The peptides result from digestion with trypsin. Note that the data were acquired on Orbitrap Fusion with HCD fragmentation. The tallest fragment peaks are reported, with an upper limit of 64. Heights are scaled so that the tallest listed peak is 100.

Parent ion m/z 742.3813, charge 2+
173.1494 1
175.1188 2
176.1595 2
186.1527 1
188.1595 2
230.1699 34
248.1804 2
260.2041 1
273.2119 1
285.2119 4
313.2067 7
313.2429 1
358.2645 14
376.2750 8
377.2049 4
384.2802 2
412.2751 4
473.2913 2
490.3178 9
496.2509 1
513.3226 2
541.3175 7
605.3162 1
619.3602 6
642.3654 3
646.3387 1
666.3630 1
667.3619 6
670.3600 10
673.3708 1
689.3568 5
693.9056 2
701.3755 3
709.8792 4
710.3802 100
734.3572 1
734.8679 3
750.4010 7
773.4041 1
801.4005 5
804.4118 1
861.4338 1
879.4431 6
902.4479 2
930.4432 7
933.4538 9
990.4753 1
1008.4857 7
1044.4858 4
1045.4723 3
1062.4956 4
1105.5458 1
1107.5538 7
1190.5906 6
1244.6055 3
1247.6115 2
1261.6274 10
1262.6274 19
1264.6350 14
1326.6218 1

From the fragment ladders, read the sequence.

Precursor m/z 742.3813 at 2+ works out to 1482.748 Da neutral mass.

y ladder from the C-terminus, baseline water + proton = 19.018:
y1 376.2750: +357.2572 = K(+229.16)
y2 490.3178: +114.0428 = N
y3 619.3602: +129.0424 = E
y4 750.4010: +131.0408 = M
y5 879.4431: +129.0421 = E
y6 1008.4857: +129.0426 = E
y7 1107.5538: +99.0681 = V
Last y ion to whole peptide (MH+): 376.20 = M(+15.99) with the terminal +229.16

b series from the N-terminal end, starting value H+ (1.007):
b1 377.2049: +376.1976 = M(+15.99) with the terminal +229.16
b3 605.3162: +228.1113 = a mass that would fit D + L/I, or E + V, or M + P
b4 734.3572: +129.0410 = E

Matched to (+229.16)-M(+15.99)VEEMENK(+229.16), 1482.746 Da calc.

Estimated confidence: very high, 99%
Matched peaks:
- 710.38: parent-CH4SO^2
- 230.17: whole tag
- 358.26: y1-H2O
- 670.36: b4-CH4SO
- 490.32: y2
- 376.28: y1
- 750.40: y4
- 541.32: b3-CH4SO
- 1008.49: y6
- 1107.55: y7
- 930.44: b6-CH4SO
- 879.44: y5
- 619.36: y3
- 801.40: b5-CH4SO
- 377.20: b1
- 412.28: b2-CH4SO
- 1044.49: b7-CH4SO
- 473.29: y2-NH3
- 861.43: y5-H2O
- 734.36: b4
- 605.32: b3
- 990.48: y6-H2O